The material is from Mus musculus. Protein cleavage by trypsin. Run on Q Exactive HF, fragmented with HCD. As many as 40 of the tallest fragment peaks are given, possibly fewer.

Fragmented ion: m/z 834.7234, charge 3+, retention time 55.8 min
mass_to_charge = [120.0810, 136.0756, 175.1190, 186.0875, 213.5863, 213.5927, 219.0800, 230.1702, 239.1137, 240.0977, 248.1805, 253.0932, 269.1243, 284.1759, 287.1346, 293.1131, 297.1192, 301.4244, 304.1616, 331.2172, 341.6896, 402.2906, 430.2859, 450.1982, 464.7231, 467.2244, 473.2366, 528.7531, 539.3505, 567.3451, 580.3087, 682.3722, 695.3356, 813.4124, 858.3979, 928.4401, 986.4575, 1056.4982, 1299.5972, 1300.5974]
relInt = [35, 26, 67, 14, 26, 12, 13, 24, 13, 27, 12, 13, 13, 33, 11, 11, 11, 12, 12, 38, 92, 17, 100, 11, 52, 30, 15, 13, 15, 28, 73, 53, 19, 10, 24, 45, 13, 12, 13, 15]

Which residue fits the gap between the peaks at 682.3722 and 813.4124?
The separation is 131.0402, consistent with methionine (M) at residue mass 131.0405.

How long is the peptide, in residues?
Residues: 18.

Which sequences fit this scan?
(tmt)-TVHDMDQFGQQQYDIYER, probability 99%

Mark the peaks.
mz,ion
175.1190,y1
304.1616,y2
467.2244,y3
580.3087,y4
695.3356,y5
858.3979,y6
986.4575,y7
1299.5972,y10
331.2172,b1
430.2859,b2
567.3451,b3
284.1759,b3(2+)
682.3722,b4
341.6896,b4(2+)
813.4124,b5
928.4401,b6
464.7231,b6(2+)
1056.4982,b7
528.7531,b7(2+)
287.1346,y2-NH3
450.1982,y3-NH3
402.2906,a2
539.3505,a3
186.0875,int(GQ)
253.0932,int(HD)
293.1131,int(YE)
120.0810,immonium F
136.0756,immonium Y
230.1702,tag ion
1300.5974,y10 M+1

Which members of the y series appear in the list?
y1, y2, y3, y4, y5, y6, y7 and y10.